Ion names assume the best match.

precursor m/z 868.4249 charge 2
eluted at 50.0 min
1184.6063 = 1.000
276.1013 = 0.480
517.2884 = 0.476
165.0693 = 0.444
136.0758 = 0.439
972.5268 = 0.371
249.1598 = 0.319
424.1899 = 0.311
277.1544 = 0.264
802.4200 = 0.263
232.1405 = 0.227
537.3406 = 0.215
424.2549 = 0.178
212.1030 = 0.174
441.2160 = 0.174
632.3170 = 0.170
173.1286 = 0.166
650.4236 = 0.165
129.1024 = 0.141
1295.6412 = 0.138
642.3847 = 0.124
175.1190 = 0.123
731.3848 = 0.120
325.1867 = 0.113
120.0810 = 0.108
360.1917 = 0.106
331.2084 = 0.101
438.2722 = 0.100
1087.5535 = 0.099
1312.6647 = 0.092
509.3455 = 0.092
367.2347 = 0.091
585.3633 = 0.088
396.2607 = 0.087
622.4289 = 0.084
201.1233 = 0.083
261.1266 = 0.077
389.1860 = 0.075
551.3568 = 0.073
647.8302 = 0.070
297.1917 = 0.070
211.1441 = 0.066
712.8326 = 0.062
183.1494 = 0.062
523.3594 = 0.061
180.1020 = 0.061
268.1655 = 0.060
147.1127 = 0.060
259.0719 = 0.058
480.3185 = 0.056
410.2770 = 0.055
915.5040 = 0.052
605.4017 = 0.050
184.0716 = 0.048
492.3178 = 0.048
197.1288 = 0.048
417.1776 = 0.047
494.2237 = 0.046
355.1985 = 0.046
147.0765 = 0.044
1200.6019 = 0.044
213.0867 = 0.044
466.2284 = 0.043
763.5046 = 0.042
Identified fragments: 175.1190 -> y1 +R, 232.1405 -> y2 +G, 331.2084 -> y3 +V, 517.2884 -> y4 +W, 632.3170 -> y5 +D, 731.3848 -> y6 +V, 802.4200 -> y7 +A, 915.5040 -> y8 +L, 972.5268 -> y9 +G, 1087.5535 -> y10 +D, 1184.6063 -> y11 +P, 1312.6647 -> y12 +Q, 277.1544 -> b2 +YL, 424.1899 -> b3 +M(ox), 1295.6412 -> y12-NH3, 647.8302 -> y12-H2O(2+), 360.1917 -> b3-CH4SO, 249.1598 -> a2, 213.0867 -> internal PD, 261.1266 -> internal LM(ox), 276.1013 -> internal M(ox)Q, 389.1860 -> internal LM(ox)Q, 136.0758 -> immonium Y
Hits:
1) YLM(ox)QPDGLAVDWVGR - very strong, 99%
PTMs: oxidation on M3
Chemical formula: C78H118N20O23S
Calculated monoisotopic mass: 1734.8399 Da
Protein: Low-density lipoprotein receptor-related protein 2 (Lrp2, A2ARV4)
Neutral mass: 1734.835 Da
Residues whose order the peaks leave open: Y1-L2

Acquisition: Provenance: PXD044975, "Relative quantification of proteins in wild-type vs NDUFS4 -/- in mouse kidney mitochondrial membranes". The material is from Mus musculus. Sample details: material: kidney mitochondrial membranes; genotype: wild type; health: healthy; time: age 4-5 weeks. Proteins were proteolysed with trypsin. These are HCD spectra acquired on Q Exactive HF.